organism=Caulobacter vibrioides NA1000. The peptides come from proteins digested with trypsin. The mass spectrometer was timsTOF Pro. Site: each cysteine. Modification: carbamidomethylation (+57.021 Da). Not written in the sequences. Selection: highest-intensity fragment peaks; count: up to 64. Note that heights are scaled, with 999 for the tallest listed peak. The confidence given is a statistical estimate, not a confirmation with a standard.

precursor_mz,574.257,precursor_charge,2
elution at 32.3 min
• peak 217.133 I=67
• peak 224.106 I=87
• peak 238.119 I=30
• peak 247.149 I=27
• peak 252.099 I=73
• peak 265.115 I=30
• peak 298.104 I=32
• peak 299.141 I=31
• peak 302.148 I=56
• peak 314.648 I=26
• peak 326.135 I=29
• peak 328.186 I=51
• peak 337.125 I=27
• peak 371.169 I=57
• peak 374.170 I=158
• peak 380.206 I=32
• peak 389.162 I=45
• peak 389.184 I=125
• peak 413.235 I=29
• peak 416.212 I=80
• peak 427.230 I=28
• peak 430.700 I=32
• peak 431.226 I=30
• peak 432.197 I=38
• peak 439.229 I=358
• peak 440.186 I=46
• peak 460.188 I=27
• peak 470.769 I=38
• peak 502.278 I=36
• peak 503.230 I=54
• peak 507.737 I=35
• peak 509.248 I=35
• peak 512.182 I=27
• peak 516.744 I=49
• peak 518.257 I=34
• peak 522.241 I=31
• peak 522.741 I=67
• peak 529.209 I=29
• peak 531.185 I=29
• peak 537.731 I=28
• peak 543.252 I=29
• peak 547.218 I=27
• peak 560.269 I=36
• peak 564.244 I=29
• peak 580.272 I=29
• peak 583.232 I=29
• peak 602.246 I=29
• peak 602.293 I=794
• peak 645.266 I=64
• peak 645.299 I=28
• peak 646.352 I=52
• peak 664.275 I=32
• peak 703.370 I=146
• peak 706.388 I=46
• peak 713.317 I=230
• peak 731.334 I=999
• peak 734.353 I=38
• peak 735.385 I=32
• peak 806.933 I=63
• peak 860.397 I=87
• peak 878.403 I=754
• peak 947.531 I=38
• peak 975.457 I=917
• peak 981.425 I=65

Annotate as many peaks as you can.
b3-18 (252.099) | internal GPF (302.148) | internal PFE (374.170) | y6-18(2+) (430.700) | y3 (439.229) | y8-18(2+) (507.737) | y8(2+) (516.744) | y4 (602.293) | y5 (731.334) | y6-18 (860.397) | y6 (878.403) | y7 (975.457)

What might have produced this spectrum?
1) DGPFEYYTR (99%)

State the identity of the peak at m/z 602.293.
The peak at m/z 602.293 is assigned to y4, which represents the last 4 residues (YYTR), charge 1+.

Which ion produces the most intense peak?
Peak m/z 731.334 -> y5: the last 5 residues (EYYTR), charge 1+.

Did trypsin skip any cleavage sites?
No missed cleavages.